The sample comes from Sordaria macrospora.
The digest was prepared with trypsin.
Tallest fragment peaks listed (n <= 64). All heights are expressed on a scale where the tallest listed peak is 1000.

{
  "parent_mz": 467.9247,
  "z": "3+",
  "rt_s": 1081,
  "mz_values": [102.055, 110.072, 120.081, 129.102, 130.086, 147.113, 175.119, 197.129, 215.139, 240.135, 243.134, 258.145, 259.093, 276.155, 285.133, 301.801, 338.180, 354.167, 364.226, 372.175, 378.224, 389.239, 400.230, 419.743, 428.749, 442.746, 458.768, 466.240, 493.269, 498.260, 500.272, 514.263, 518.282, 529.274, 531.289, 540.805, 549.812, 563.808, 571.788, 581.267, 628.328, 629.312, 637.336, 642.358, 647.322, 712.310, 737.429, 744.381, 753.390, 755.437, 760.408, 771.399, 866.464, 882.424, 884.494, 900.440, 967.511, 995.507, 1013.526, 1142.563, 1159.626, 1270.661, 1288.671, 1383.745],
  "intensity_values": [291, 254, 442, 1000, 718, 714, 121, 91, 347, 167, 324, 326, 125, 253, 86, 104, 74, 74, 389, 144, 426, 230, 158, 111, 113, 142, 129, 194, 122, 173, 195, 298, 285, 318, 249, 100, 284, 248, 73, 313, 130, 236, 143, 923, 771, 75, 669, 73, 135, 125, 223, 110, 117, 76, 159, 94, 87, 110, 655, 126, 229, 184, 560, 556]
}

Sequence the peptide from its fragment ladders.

Converting the precursor at m/z 467.9247 (3+) to neutral mass gives 1400.752 Da.

y series, reading in from the C-terminus, initial value water plus a proton (19.018):
y1 147.113: +128.095 = K
y2 276.155: +129.042 = E
y3 389.239: +113.084 = L/I
y4 518.282: +129.043 = E
y5 647.322: +129.040 = E
y6 760.408: +113.086 = L/I
y? 1159.626: +399.218 = a gap, left open
y? 1288.671: +129.045 = E
MH+ - last y ion: 113.09 = L/I

b ions: N-terminus first, starting mass one proton (1.007):
b2 243.134: +242.127 = tentatively E + L/I, or K + N, order unknown
b4 514.263: +271.129 = tentatively D + R, order unknown
b5 642.358: +128.095 = K
b6 755.437: +113.079 = L/I
b7 884.494: +129.057 = E
b8 1013.526: +129.032 = E
Beyond the last b ion, up to the whole peptide (MH+, less water): 370.22 = a gap, left open

Partial sequence: LE<gap 271.129>KLEELEK. I and L are not distinguished.

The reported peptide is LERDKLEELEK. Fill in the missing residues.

RD accounts for the 271.129 gap (calc. 271.128).
Whole peptide: calculated 1400.751 Da, measured 1400.752.

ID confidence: high, 99%
Identified fragments:
mz,ion
102.055,E immonium
129.102,y1-18
130.086,y1-17
147.113,y1
215.139,a2
243.134,b2
258.145,y2-18
259.093,internal-EE
276.155,y2
354.167,internal-LEE-18
372.175,internal-LEE
378.224,b6^2+
389.239,y3
400.230,internal-RDK
442.746,b7^2+
493.269,y8-18^2+
498.260,b8-18^2+
500.272,y4-18
514.263,b4
518.282,y4
529.274,internal-ERDK
563.808,b9^2+
628.328,b10^2+
629.312,y5-18
642.358,b5
647.322,y5
737.429,b6-18
755.437,b6
760.408,y6
866.464,b7-18
884.494,b7
995.507,b8-18
1013.526,b8
1159.626,y9
1270.661,y10-18
1288.671,y10